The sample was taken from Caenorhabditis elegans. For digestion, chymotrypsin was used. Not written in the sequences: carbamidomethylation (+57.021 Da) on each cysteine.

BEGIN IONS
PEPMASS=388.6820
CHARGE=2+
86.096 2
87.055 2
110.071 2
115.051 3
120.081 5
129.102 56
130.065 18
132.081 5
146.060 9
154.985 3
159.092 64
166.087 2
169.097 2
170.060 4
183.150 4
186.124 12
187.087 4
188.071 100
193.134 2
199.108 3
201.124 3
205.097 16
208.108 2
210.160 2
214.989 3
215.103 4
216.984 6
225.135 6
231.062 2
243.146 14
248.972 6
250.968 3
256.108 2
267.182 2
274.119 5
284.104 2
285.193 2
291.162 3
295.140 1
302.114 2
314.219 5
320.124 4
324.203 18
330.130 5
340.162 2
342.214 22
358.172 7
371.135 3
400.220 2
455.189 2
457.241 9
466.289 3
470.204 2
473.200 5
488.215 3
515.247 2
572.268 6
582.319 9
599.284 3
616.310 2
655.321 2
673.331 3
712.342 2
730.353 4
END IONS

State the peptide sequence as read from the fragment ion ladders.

With a charge of 2+, the precursor at m/z 388.6820 amounts to 775.349 Da as a neutral molecule.

The b ladder begins at 1.007 (a proton) and is read from the N-terminus:
b 115.051: +114.044 = a gap consistent with N, or G + G
b 243.146: +128.095 = K
b 342.214: +99.068 = V
b 457.241: +115.027 = D
b 572.268: +115.027 = D
Remainder from the last b ion to MH+ minus water: 186.08 = W

These singly charged ions give only part of the sequence: [114.044]KVDDW.

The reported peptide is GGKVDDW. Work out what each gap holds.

- GG: calculated 114.043, observed 114.044
The peptide's calculated mass is 775.350 Da.

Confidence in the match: confident
What each peak is: a2 at 87.055; b2 at 115.051; imm. W at 159.092; y1-H2O at 187.087; y1 at 205.097; b3-H2O at 225.135; b3 at 243.146; int GKV at 285.193; y2-H2O at 302.114; a4 at 314.219; y2 at 320.124; b4-H2O at 324.203; int VDD at 330.130; b4 at 342.214; int GKVD at 400.220; b5 at 457.241; b6 at 572.268